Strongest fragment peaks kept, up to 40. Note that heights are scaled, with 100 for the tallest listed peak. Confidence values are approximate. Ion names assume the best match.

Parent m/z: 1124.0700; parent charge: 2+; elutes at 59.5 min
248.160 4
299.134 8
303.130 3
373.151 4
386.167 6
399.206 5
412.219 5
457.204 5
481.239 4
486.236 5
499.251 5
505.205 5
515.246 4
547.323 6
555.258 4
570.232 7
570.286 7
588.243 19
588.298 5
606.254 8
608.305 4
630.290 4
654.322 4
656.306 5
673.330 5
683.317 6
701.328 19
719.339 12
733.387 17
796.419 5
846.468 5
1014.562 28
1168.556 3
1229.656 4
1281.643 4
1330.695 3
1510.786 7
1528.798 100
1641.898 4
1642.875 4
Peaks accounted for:
y_2 248.160
internal-SSQ 303.130
internal-GEW 373.151
internal-IGEW 486.236
b_5 505.205
internal-PTTSQ 515.246
y_4 547.323
b_6-H2O 588.243
b_6 606.254
internal-PAIGEW 654.322
b_7-H2O 701.328
b_7 719.339
y_6 733.387
y_7 846.468
y_9 1014.562
y_11 1229.656
y_12 1330.695
y_14-H2O 1510.786
y_14 1528.798
Sequences that fit:
  MASSQTIPTTSQPAIGEWITK	0.99
Elemental formula: C98H159N25O33S | Theoretical neutral mass: 2246.1253 Da | Matched intensity: 71% | Cleavages seen: 10 of 20 | Measured neutral mass: 2246.125 Da

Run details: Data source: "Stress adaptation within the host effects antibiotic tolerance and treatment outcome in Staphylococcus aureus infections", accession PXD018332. Origin (species): Staphylococcus aureus. Insoluble protein fraction digested with trypsin by microwave-assisted digestion (60°C, 30 min), dried, dissolved in 0.1% formic acid; nanoAcquity UPLC coupled to Q Exactive, HCD fragmentation. Enzyme used for proteolysis: trypsin. Source instrument: Q Exactive.